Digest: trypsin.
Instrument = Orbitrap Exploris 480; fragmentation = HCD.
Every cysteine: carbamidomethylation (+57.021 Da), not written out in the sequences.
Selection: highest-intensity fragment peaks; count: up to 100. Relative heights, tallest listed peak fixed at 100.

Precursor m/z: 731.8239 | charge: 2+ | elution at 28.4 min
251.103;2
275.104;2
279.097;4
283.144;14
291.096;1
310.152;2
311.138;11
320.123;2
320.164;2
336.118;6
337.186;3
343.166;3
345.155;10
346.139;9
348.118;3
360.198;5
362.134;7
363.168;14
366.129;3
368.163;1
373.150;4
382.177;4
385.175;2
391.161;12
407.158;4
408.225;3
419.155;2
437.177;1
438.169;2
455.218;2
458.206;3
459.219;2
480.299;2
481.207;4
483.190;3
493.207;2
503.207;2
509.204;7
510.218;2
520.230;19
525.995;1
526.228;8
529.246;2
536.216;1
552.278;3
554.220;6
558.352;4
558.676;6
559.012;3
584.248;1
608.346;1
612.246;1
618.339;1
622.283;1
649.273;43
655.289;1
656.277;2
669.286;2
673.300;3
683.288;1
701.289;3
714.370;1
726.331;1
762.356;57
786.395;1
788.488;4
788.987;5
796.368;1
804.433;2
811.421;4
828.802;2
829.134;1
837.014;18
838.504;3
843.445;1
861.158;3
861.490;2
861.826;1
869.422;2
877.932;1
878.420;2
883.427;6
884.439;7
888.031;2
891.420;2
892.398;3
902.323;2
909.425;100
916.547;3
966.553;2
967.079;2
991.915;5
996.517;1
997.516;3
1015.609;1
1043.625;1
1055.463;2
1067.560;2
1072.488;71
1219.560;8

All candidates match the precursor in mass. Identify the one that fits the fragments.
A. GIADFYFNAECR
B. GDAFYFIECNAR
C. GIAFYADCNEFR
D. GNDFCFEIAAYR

B, i.e. GDAFYFIECNAR. Matches (b and y ions) = 1 for A, 11 for B, 1 for C and 0 for D.

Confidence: 0.99
Ion assignments:
internal-FY-CO 283.144
internal-FY 311.138
y_3+ 360.198
a_4+ 363.168
b_4-H2O+ 373.150
internal-AFY 382.177
b_4+ 391.161
y_7++ 455.218
internal-FYF 458.206
y_4-NH3+ 503.207
y_4+ 520.230
a_5+ 526.228
internal-AFYF 529.246
b_5-H2O+ 536.216
b_5+ 554.220
y_5+ 649.273
a_6+ 673.300
b_6-H2O+ 683.288
b_6+ 701.289
y_6+ 762.356
b_7-H2O+ 796.368
y_7-H2O+ 891.420
y_7-NH3+ 892.398
y_7+ 909.425
y_8-NH3+ 1055.463
y_8+ 1072.488
y_9+ 1219.560